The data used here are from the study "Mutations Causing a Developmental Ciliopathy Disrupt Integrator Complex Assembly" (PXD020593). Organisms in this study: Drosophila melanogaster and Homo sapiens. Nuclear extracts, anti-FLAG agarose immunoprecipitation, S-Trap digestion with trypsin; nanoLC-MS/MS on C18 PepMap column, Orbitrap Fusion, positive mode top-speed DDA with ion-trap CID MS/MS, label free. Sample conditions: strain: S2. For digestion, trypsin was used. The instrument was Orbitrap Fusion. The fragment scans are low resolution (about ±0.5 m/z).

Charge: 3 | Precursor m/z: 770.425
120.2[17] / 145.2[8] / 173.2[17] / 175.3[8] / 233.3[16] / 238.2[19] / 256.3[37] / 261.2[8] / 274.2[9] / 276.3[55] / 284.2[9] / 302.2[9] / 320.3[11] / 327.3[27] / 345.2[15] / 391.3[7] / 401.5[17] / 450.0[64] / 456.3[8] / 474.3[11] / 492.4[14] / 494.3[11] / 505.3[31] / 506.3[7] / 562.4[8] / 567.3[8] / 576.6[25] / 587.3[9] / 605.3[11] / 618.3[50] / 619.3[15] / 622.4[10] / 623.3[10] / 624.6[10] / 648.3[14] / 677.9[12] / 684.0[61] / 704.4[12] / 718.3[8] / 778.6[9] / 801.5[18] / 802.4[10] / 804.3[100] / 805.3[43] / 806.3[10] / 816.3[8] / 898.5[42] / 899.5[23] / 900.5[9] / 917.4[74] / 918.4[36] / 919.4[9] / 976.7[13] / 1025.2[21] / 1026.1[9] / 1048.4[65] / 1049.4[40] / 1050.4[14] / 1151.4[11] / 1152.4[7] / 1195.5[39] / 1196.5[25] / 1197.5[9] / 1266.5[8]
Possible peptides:
#1 LFPPWIKPSDTEPPPLLAYK 90%
Formula: C114H169N23O28; Calculated mass: 2308.2507 Da; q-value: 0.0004; From protein: Pre-mRNA-processing-splicing factor 8 (Prp8, A1Z8U0); Neutral mass: 2308.253 Da; Order taken from the database: L1-F2, P4-I6, K7-S9, D10-E12, P15-L16, L17-K20
Assigned peaks: 494.3 y4 | 704.4 y6 | 801.5 y7 | 401.5 y7²⁺ | 898.5 y8 | 450.0 y8²⁺ | 622.4 y11²⁺ | 778.6 y14²⁺ | 976.7 y17²⁺ | 1025.2 y18²⁺ | 684.0 y18³⁺ | 261.2 b2 | 623.3 b5-H2O | 233.3 a2 | 120.2 Imm-F | 802.4 y7 iso1 | 899.5 y8 iso1